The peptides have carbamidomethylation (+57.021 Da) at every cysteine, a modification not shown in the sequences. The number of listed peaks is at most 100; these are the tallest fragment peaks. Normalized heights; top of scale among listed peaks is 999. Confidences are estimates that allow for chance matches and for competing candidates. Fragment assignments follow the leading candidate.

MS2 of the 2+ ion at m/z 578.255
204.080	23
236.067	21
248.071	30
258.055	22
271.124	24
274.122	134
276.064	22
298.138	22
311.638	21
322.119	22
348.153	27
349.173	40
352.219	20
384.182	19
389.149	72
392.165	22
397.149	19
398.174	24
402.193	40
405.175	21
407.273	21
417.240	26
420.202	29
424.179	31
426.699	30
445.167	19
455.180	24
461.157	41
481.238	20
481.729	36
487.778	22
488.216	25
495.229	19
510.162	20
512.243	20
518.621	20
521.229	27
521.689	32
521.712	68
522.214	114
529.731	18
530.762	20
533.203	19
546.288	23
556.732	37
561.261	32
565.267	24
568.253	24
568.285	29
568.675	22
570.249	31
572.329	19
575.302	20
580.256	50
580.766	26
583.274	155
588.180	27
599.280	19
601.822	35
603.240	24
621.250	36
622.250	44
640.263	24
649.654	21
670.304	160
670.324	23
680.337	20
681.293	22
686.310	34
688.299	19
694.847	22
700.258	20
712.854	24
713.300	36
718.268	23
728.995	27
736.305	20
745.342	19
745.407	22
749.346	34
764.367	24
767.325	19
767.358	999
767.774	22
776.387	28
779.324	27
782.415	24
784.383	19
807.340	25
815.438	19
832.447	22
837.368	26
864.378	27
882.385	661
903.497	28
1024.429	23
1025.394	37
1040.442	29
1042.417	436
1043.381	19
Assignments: 349.17 = y3 | 583.27 = y5 | 670.30 = y6 | 767.36 = y7 | 384.18 = y7(2+) | 882.39 = y8 | 1042.42 = y9 | 521.71 = y9(2+) | 274.12 = b2 | 389.15 = b3 | 807.34 = b7 | 565.27 = y5-H2O | 749.35 = y7-H2O | 864.38 = y8-H2O | 1025.39 = y9-NH3 | 248.07 = int(CD-CO) | 276.06 = int(CD) | 348.15 = int(PSY) | 621.25 = int(PSYASD)
What it could be:
* ICDPSYASDK (99%)
PTMs: only the fixed ones
Chemical formula: C48H74N12O19S
Bond coverage: 6 of 9
Order not fixed by the main ion series: Y6-A7, S8-K10

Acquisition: The sample comes from Adineta vaga. Conditions of this sample: material: whole animal soluble protein extract. Digestion enzyme: trypsin. These spectra were measured on timsTOF Pro.